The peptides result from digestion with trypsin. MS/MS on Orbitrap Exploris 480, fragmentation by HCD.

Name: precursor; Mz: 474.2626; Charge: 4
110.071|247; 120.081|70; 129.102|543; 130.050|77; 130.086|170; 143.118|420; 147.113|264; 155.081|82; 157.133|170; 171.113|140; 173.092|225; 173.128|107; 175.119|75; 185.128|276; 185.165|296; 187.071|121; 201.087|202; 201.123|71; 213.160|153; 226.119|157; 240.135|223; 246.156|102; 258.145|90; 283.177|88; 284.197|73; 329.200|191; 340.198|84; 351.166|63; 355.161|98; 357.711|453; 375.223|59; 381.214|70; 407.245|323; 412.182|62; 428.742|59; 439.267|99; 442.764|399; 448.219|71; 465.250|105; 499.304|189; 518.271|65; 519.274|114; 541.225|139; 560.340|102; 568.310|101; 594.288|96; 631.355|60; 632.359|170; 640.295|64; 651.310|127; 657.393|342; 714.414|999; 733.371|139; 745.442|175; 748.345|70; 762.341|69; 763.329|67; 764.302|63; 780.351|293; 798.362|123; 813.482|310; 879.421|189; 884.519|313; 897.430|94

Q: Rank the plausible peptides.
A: EKPQEGEVIAVGPGKVEK
Confidence: 99%
Close rivals: none found

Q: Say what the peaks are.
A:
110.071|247 ?; 120.081|70 ?; 129.102|543 y1-H2O; 130.050|77 ?; 130.086|170 y1-NH3; 143.118|420 internal AV-CO; 147.113|264 y1; 155.081|82 internal GP; 157.133|170 internal IA-CO; 171.113|140 internal AV; 173.092|225 ?; 173.128|107 ?; 175.119|75 ?; 185.128|276 internal IA; 185.165|296 internal VI-CO; 187.071|121 internal EG; 201.087|202 ?; 201.123|71 ?; 213.160|153 internal VI; 226.119|157 internal PQ; 240.135|223 b2-H2O; 246.156|102 ?; 258.145|90 b2; 283.177|88 internal PGK; 284.197|73 internal VIA; 329.200|191 y6++; 340.198|84 internal GPGK; 351.166|63 ?; 355.161|98 internal PQE; 357.711|453 y7++; 375.223|59 y3; 381.214|70 ?; 407.245|323 y8++; 412.182|62 internal PQEG; 428.742|59 ?; 439.267|99 ?; 442.764|399 y9++; 448.219|71 ?; 465.250|105 b4-H2O; 499.304|189 y10++; 518.271|65 ?; 519.274|114 ?; 541.225|139 internal PQEGE; 560.340|102 y5; 568.310|101 ?; 594.288|96 b5-H2O; 631.355|60 ?; 632.359|170 ?; 640.295|64 internal PQEGEV; 651.310|127 b6-H2O; 657.393|342 y6; 714.414|999 y7; 733.371|139 ?; 745.442|175 ?; 748.345|70 ?; 762.341|69 ?; 763.329|67 ?; 764.302|63 ?; 780.351|293 b7-H2O; 798.362|123 b7; 813.482|310 y8; 879.421|189 b8-H2O; 884.519|313 y9; 897.430|94 b8

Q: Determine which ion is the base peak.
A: The ion observed at m/z 714.414 is y7. It represents the last 7 residues (GPGKVEK), charge 1+.

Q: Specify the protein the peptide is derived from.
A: Co-chaperonin GroES (groES, A0A857DJ27), residues 33 to 50.